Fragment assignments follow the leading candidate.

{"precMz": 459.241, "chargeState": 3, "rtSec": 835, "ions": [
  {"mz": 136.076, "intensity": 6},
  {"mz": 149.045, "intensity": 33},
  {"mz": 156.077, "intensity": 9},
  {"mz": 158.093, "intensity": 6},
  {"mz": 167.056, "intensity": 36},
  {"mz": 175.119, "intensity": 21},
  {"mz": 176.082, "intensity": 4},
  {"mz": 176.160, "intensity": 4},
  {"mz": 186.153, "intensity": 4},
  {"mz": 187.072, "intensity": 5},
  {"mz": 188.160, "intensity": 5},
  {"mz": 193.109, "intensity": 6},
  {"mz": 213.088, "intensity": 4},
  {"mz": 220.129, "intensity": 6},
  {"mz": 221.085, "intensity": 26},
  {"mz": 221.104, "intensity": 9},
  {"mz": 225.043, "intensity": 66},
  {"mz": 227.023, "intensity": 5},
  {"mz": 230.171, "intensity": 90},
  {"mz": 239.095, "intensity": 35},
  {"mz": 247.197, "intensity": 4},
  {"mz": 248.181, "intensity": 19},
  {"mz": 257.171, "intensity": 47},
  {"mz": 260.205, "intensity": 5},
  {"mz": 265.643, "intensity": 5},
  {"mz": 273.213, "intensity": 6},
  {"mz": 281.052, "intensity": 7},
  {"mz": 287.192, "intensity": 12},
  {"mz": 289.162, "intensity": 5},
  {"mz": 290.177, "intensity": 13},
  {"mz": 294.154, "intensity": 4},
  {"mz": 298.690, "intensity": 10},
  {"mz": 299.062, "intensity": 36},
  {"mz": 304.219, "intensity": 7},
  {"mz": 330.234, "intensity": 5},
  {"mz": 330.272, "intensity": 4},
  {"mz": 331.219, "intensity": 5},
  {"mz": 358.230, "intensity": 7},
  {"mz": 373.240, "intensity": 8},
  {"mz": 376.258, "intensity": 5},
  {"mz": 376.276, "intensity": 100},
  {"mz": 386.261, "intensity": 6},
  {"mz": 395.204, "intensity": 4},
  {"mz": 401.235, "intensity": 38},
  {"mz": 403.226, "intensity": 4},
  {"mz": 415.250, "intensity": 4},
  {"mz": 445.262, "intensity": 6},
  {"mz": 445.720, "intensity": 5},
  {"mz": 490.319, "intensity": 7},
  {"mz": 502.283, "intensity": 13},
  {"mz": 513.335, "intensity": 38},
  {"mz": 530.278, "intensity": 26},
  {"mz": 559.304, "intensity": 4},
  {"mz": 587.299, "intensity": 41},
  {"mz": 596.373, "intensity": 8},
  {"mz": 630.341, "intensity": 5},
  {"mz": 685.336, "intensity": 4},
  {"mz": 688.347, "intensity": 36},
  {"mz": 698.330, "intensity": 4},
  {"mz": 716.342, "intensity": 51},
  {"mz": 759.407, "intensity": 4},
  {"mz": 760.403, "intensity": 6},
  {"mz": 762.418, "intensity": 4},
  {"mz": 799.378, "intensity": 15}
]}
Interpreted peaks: cleaved tag at 230.171, y2^2 at 257.171, b1 at 287.192, a2 at 373.240, y1 at 376.276, b2 at 401.235, a3 at 502.283, y2 at 513.335, b3 at 530.278, a4 at 559.304, b4 at 587.299, y3-CH4SO at 596.373, a5 at 688.347, b5-H2O at 698.330, b5 at 716.342, b6-CH4SO at 799.378
Suggested sequence: (+229.16)-GNEGEM(+15.99)HK(+229.16), 0.99
Formula: C51[13C]8H96N14[15N]2O19S
Theoretical neutral mass: 1374.6967 Da
Cleavages seen: 7 of 7
Measured neutral mass: 1374.701 Da
Order not fixed by the main ion series: none

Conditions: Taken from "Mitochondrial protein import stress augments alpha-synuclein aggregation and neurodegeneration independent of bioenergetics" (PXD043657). Organism: Mus musculus. Sample details: material: spinal cord, Triton X-100 insoluble fraction; extract: 0.5% Triton X-100 insoluble fraction. Digestion of the proteins employed trypsin. For these measurements the instrument was Orbitrap Fusion Lumos.